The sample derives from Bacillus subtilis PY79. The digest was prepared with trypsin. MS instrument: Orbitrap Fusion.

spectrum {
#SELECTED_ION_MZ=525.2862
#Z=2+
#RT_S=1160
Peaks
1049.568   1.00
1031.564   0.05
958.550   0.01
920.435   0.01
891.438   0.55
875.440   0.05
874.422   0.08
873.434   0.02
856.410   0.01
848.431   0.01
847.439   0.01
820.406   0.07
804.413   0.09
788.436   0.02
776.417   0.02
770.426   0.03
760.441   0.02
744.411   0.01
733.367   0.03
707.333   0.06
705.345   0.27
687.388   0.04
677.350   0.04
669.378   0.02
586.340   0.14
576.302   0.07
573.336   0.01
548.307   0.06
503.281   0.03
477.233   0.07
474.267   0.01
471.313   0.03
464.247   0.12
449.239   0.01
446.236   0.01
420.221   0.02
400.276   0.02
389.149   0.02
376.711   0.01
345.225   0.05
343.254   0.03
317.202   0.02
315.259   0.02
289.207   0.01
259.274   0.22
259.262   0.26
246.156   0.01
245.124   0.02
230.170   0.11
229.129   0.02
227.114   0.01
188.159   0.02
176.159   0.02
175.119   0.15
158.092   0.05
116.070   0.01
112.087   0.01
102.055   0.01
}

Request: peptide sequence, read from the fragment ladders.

Given a precursor m/z of 525.2862 and a charge of 2+, the neutral mass equals 1048.558 Da.

From the C-terminus, the y series, with water plus one proton (19.018) as its origin:
y1 175.119: +156.101 = R
y2 246.156: +71.037 = A
y3 345.225: +99.069 = V
y4 474.267: +129.042 = E
y5 573.336: +99.069 = V
y6 733.367: +160.031 = C(+57.02)
Final y -> MH+: 316.20 = S with the terminal +229.16

Reading the b ions from the N-terminus, with a proton (1.007) as the start:
b1 317.202: +316.195 = S with the terminal +229.16
b2 477.233: +160.031 = C(+57.02)
b3 576.302: +99.069 = V
b4 705.345: +129.043 = E
b5 804.413: +99.068 = V
Subtract the last b ion from the whole peptide (MH+, less water): 227.14 = a gap, perhaps A + R, or L/I + N, or Q + V

(tmt)-SC(cam)VEVAR, calculated mass 1048.554 Da, is the peptide that was matched.

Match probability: 99%
Peak assignments: immonium E 102.055; immonium R-NH3 112.087; y1-NH3 158.092; y1 175.119; y2-NH3 229.129; intact tag 230.170; y2 246.156; a1 289.207; b1 317.202; y3 345.225; C(cam)VE internal 389.149; a2 449.239; y4 474.267; b2 477.233; a3 548.307; y5 573.336; b3 576.302; a4 677.350; b4 705.345; y6 733.367; a5 776.417; b5 804.413; prec 1049.568